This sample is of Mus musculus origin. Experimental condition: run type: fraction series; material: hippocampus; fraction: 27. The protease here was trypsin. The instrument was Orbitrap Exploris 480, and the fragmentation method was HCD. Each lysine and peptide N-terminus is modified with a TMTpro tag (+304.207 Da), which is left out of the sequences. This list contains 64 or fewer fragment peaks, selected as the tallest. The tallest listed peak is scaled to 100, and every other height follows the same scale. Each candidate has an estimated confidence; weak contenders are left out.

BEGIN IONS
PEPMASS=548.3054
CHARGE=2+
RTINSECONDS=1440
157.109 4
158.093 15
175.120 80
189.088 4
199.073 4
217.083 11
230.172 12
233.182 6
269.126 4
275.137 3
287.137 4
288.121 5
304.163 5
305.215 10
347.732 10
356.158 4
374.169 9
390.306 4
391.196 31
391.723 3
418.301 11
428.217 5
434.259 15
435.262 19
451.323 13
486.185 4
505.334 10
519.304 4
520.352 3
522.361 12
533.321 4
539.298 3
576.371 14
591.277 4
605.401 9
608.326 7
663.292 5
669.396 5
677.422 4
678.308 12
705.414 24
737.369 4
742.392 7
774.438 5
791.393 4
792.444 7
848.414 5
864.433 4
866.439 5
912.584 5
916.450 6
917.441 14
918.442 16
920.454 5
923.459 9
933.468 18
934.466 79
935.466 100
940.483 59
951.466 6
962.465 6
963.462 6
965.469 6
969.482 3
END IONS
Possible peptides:
  LSAESER	confident
Modified residues: only the fixed ones | Chemical formula: C39[13C]7H79N11[15N]2O17 | Theoretical neutral mass: 1094.5892 Da | Error: +6.4 ppm | Share of listed intensity explained: 33% | Bonds covered: 6 of 6 | Protein: Gem-associated protein 5 (Gemin5, Q8BX17) | Location: 1335-1341 | Protein's organism: Mus musculus | Residues the ladder does not order: none
Peaks accounted for:
  157.109 y1-18
  158.093 y1-17
  175.120 y1
  287.137 y2-17
  288.121 internal SAE
  304.163 y2
  305.215 tag ion
  374.169 y3-17
  390.306 a1
  391.196 y3
  418.301 b1
  505.334 b2
  539.298 precursor-18^2
  576.371 b3
  591.277 y5
  677.422 a4
  678.308 y6
  705.414 b4
  774.438 b5-18
  792.444 b5